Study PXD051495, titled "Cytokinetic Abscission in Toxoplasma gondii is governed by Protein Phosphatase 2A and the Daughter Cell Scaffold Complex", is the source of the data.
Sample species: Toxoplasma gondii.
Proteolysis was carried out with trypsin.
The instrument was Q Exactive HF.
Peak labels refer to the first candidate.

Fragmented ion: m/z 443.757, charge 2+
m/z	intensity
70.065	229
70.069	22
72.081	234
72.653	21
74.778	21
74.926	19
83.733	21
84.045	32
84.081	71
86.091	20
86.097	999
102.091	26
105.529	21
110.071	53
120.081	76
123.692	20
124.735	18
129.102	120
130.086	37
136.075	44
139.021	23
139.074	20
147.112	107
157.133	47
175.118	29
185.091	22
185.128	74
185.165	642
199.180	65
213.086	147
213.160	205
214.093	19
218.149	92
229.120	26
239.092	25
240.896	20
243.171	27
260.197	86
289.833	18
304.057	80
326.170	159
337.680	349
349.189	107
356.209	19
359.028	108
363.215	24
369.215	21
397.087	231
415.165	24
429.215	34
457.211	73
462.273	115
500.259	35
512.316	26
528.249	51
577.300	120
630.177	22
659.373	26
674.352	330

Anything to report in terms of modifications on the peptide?
No, there is none to report.

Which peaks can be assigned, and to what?
mz,ion
147.112,y(1)
218.149,y(2)
349.189,y(3)
462.273,y(4)
577.300,y(5)
674.352,y(6)
337.680,y(6)(2+)
213.160,b(2)
129.102,y(1)-H2O
130.086,y(1)-NH3
185.165,a(2)
185.091,internal-PD-CO
213.086,internal-PD
229.120,internal-DI
326.170,internal-PDI
457.211,internal-PDIM
528.249,internal-PDIMA
70.065,imm P
72.081,imm V
84.081,imm K-NH3
86.097,imm L/I

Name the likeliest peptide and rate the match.
* IVPDIMAK - 0.99

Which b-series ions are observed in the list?
b2.